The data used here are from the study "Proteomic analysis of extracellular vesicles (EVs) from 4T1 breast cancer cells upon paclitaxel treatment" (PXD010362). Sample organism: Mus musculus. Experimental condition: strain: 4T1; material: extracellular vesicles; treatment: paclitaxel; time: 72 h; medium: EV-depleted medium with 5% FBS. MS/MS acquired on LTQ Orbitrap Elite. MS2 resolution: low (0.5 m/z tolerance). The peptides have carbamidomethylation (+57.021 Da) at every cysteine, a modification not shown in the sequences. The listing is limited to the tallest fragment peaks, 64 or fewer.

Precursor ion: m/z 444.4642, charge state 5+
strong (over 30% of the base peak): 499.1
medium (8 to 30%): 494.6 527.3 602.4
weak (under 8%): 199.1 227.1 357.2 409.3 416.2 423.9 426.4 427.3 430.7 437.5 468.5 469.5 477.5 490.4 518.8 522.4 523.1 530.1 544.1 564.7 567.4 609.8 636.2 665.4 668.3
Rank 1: unidentified
Precursor neutral mass: 2217.285 Da